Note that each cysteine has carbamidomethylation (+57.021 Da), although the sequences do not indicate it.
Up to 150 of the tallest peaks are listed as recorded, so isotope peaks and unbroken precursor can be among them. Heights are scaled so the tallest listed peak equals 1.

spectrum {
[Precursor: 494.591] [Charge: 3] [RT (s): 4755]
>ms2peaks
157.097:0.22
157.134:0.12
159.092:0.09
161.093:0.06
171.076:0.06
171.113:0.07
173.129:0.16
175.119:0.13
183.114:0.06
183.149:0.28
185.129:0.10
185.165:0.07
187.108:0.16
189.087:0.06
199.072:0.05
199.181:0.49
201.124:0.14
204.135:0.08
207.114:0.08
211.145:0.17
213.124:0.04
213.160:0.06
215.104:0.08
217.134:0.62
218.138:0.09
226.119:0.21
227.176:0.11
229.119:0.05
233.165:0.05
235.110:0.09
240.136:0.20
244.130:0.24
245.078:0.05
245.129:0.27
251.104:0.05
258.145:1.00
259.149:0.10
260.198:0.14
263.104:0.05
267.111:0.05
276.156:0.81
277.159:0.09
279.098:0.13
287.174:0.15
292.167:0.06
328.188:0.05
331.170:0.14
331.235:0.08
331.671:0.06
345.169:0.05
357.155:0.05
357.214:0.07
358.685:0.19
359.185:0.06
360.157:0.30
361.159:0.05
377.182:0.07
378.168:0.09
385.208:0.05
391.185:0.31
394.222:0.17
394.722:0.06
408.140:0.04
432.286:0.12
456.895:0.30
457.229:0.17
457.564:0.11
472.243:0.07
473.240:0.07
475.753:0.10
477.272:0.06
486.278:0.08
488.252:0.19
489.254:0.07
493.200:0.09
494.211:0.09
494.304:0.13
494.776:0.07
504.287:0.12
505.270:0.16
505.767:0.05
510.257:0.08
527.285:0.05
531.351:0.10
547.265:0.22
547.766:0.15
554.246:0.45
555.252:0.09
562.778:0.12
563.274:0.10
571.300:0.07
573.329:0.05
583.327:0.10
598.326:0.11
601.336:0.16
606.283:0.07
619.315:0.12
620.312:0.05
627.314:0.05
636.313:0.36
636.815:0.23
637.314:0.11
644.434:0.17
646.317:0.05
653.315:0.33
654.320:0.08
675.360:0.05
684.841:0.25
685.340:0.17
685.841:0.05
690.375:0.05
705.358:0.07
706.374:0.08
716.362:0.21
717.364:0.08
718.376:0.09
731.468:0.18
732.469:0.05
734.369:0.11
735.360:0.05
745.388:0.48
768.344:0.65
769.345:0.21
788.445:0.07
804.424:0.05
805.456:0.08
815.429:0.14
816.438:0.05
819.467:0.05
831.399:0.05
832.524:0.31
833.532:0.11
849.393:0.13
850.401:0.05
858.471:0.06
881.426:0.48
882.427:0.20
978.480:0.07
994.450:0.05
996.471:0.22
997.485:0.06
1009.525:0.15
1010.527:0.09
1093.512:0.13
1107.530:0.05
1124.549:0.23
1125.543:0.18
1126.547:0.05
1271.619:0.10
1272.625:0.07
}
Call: LPFDKIDVYDEK (prob. 0.99)
Formula: C69H104N14O22; Calculated monoisotopic mass: 1480.7450 Da; Cleavages seen: 10 of 11; Organism: Bombyx mori; Order not shown by the fragments: E11-K12
Interpreted peaks:
m/z 183.15: a2
m/z 211.15: b2
m/z 258.15: y2-H2O
m/z 259.15: y2-H2O isotope
m/z 276.16: y2
m/z 277.16: y2 isotope
m/z 292.17: b5-H2O++
m/z 328.19: int IDV
m/z 357.21: int DKI
m/z 360.16: int PFD
m/z 361.16: int PFD isotope
m/z 378.17: int DVY
m/z 391.19: y3
m/z 408.14: int YDE
m/z 456.90: y11+++
m/z 457.23: y11+++ isotope
m/z 457.56: y11+++ 2nd isotope
m/z 472.24: int DKID
m/z 473.24: b4
m/z 488.25: int PFDK
m/z 489.25: int PFDK isotope
m/z 505.27: y8++
m/z 554.25: y4
m/z 555.25: y4 isotope
m/z 562.78: y9++
m/z 583.33: b5-H2O
m/z 601.34: b5
m/z 627.31: y10-H2O++
m/z 636.31: y10++
m/z 636.82: y10++ isotope
m/z 637.31: y10++ 2nd isotope
m/z 653.32: y5
m/z 654.32: y5 isotope
m/z 684.84: y11++
m/z 685.34: y11++ isotope
m/z 685.84: y11++ 2nd isotope
m/z 716.36: int PFDKID
m/z 717.36: int PFDKID isotope
m/z 768.34: y6
m/z 769.35: y6 isotope
m/z 881.43: y7
m/z 882.43: y7 isotope
m/z 1009.53: y8
m/z 1010.53: y8 isotope
m/z 1107.53: y9-NH3
m/z 1124.55: y9
m/z 1125.54: y9 isotope
m/z 1126.55: y9 2nd isotope
m/z 1271.62: y10
m/z 1272.63: y10 isotope

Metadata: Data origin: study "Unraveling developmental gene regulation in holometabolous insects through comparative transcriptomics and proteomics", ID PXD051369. The biological material was derived from Bombyx mori. Recorded for this sample: material: whole animal; time: pupa, day 3 post-pupation; stage: pupa. The protease here was trypsin. Peptides were fragmented with HCD and the spectra were recorded on Orbitrap Exploris 480.